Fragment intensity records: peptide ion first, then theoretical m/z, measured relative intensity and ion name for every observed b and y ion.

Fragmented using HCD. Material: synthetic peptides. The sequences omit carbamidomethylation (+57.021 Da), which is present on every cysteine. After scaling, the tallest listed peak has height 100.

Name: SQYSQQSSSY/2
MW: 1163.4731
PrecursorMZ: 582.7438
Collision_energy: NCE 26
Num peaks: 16
182.0812 95 y1
216.0979 76 b2
269.1132 100 y2
356.1452 15 y3
379.1612 32 b3
443.1772 21 y4
466.1932 13 b4
571.2358 23 y5
594.2518 21 b5
699.2944 6 y6
722.3104 26 b6
786.3264 6 y7
809.3424 13 b7
896.3745 11 b8
949.3898 8 y8
983.4065 8 b9

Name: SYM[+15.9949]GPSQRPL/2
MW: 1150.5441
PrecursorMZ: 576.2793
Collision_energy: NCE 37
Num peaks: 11
132.1019 8 y1
229.1547 32 y2
251.1026 12 b2
349.2032 7 y6²⁺
385.2558 5 y3
398.1380 5 b3
513.3143 7 y4
600.3464 10 y5
697.3992 39 y6
754.4206 100 y7
901.4560 13 y8

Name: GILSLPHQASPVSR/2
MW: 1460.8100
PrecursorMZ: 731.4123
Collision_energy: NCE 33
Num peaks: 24
171.1128 10 b2
175.1190 5 y1
262.1510 2 y2
284.1969 11 b3
371.2289 17 b4
441.2330 19 y8²⁺
458.2722 7 y4
484.3130 2 b5
489.7594 47 y9²⁺
545.3042 9 y5
546.3015 6 y10²⁺
589.8174 6 y11²⁺
616.3413 16 y6
646.3595 8 y12²⁺
718.4246 2 b7
744.3999 19 y7
846.4832 2 b8
881.4588 10 y8
917.5203 1 b9
978.5115 100 y9
1004.5524 2 b10
1091.5956 6 y10
1178.6277 10 y11
1291.7117 3 y12

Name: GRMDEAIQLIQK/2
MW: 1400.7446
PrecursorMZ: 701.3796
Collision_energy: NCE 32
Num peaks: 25
147.1128 31 y1
214.1299 5 b2
275.1714 49 y2
330.6421 3 b6²⁺
345.1703 2 b3
387.1842 24 b7²⁺
388.2554 24 y3
451.2134 49 b8²⁺
460.1973 22 b4
501.3395 14 y4
507.7555 30 b9²⁺
564.2975 3 b10²⁺
589.2399 11 b5
629.3981 8 y5
660.2770 40 b6
742.4822 3 y6
773.3610 48 b7
813.5193 3 y7
901.4196 96 b8
942.5618 7 y8
1014.5037 100 b9
1057.5887 2 y9
1127.5878 74 b10
1188.6293 3 y10
1255.6464 23 b11

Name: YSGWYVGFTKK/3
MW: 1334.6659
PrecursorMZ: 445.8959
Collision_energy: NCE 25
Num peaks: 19
147.1128 9 y1
251.1026 15 b2
262.1656 4 y4²⁺
275.2078 4 y2
290.6763 13 y5²⁺
308.1241 1 b3
340.2105 7 y6²⁺
376.2554 11 y3
421.7422 9 y7²⁺
494.2034 18 b4
514.7818 13 y8²⁺
523.3239 10 y4
543.2925 57 y9²⁺
580.3453 97 y5
586.8086 100 y10²⁺
595.2875 7 b10²⁺
657.2667 21 b5
679.4138 32 y6
842.4771 35 y7

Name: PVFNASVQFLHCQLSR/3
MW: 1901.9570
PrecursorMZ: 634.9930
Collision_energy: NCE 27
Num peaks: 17
175.1190 3 y1
197.1284 23 b2
344.1969 2 b3
400.6952 5 y6²⁺
594.8008 2 y9²⁺
616.3090 14 b6
644.3350 6 y10²⁺
663.3243 8 y5
687.8510 18 y11²⁺
723.3695 17 y12²⁺
780.3910 29 y13²⁺
800.3832 10 y6
853.9252 100 y14²⁺
903.4594 15 y15²⁺
913.4672 3 y7
1060.5356 6 y8
1188.5942 6 y9

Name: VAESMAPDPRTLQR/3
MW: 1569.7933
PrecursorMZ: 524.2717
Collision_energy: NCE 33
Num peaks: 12
171.1128 10 b2
175.1190 6 y1
300.1554 1 b3
385.7352 100 y6²⁺
491.7751 4 y8²⁺
517.3093 1 y4
527.2936 5 y9²⁺
592.8138 6 y10²⁺
636.3299 17 y11²⁺
700.8512 19 y12²⁺
736.3698 13 y13²⁺
770.4631 4 y6

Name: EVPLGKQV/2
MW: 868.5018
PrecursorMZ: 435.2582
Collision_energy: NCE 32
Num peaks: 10
118.0863 8 y1
229.1183 25 b2
246.1448 16 y2
312.6894 15 b6²⁺
321.2027 100 y6²⁺
374.2398 9 y3
431.2613 47 y4
544.3453 36 y5
624.3715 7 b6
641.3981 55 y6

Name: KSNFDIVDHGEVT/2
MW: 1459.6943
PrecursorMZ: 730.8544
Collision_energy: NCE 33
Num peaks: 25
110.0706 30 imm(H)
120.0655 13 y1
216.1343 9 b2
219.1339 11 y2
330.1772 5 b3
405.1980 1 y4
477.2456 4 b4
528.7591 18 b9²⁺
542.2569 12 y5
557.2698 36 b10²⁺
592.2725 12 b5
621.7911 100 b11²⁺
671.3253 23 b12²⁺
705.3566 6 b6
756.3522 5 y7
804.4250 6 b7
869.4363 5 y8
919.4520 18 b8
984.4633 4 y9
1056.5109 4 b9
1113.5323 2 b10
1131.5317 2 y10
1242.5750 1 b11
1245.5746 2 y11
1332.6067 3 y12

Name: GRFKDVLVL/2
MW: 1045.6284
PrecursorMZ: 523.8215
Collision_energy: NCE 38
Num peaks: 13
132.1019 11 y1
214.1299 3 b2
231.1703 25 y2
302.6637 14 b5²⁺
352.1979 31 b6²⁺
361.1983 3 b3
408.7400 15 b7²⁺
458.2742 3 b8²⁺
489.2932 14 b4
604.3202 100 b5
703.3886 76 b6
816.4727 61 b7
915.5411 11 b8